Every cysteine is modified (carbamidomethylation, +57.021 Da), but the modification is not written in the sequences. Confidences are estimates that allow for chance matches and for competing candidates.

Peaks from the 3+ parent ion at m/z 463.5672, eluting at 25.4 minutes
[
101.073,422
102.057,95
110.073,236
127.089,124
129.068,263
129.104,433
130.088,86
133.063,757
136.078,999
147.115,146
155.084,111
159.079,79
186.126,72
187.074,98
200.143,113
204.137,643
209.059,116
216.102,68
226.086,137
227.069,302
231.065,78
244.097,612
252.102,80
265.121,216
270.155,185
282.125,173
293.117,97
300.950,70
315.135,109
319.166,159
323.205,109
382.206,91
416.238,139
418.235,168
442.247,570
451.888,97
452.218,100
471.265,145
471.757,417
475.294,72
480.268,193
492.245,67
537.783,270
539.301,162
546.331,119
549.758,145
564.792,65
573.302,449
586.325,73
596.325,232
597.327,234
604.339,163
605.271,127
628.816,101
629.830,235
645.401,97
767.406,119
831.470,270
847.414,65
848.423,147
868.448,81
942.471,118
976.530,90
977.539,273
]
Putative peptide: DQADQGEVKVDGK
Confidence: 99%
Modifications: none; Share of listed intensity explained: 45%; Bond coverage: 10 of 12; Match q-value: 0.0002; Observed mass: 1387.680 Da
What each peak is: 147.115 y1, 204.137 y2, 319.166 y3, 418.235 y4, 546.331 y5, 645.401 y6, 323.205 y6^2, 831.470 y8, 416.238 y8^2, 480.268 y9^2, 537.783 y10^2, 573.302 y11^2, 244.097 b2, 315.135 b3, 129.104 y1-H2O, 130.088 y1-NH3, 186.126 y2-H2O, 471.265 y9-H2O^2, 471.757 y9-NH3^2, 564.792 y11-NH3^2, 628.816 y12-NH3^2, 226.086 b2-H2O, 227.069 b2-NH3, 216.102 a2, 101.073 imm(Q), 102.057 imm(E)

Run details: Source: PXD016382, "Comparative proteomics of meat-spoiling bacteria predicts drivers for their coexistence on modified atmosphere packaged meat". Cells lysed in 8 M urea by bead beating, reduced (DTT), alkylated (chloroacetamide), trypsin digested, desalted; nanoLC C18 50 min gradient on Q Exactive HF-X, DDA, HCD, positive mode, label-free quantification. Experimental condition: material: bacterial cells; medium: meat simulation medium; time: exponential growth phase. The digesting enzyme was trypsin. Instrument: Q Exactive HF-X (fragmentation by HCD).